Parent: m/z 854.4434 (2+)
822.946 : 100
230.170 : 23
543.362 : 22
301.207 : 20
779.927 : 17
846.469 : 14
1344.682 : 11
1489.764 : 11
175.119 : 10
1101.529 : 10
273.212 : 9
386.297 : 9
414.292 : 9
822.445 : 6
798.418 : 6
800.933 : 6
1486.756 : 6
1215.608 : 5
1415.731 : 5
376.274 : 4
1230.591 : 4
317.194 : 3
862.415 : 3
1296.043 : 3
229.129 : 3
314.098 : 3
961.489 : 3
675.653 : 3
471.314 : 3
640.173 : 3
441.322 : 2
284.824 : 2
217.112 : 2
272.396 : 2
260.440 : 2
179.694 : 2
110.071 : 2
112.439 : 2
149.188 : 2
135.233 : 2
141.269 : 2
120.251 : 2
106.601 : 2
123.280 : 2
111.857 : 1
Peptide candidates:
1) [TMT6plex]-AIGM[Oxidation]EDSTDLLAAR (confidence 0.99)
Formula: C68[13C]4H123N18[15N]O26S
Calculated monoisotopic mass: 1706.8712 Da
Matched intensity: 43%
Bond coverage: 8 of 13
Protein: Asparagine synthetase [glutamine-hydrolyzing] (ASNS, A0A8P0PR34)
Organism: Canis lupus
Specificity: one end was not made by the enzyme
Identified fragments:
mz,ion
175.119,y1
229.129,y2-17
230.170,cleaved tag
273.212,a1
301.207,b1
317.194,y3
386.297,a2
414.292,b2
471.314,b3
543.362,y5
798.418,b6-64
822.445,p-64^2
846.469,y8
862.415,b6
961.489,y9
1101.529,b9-64
1230.591,y12-64

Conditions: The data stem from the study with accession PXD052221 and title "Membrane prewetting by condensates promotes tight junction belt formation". organism=Canis lupus familiaris. Conditions of this sample: strain: MDCK-II. Protease: trypsin. Spectra were acquired on Orbitrap Fusion Lumos.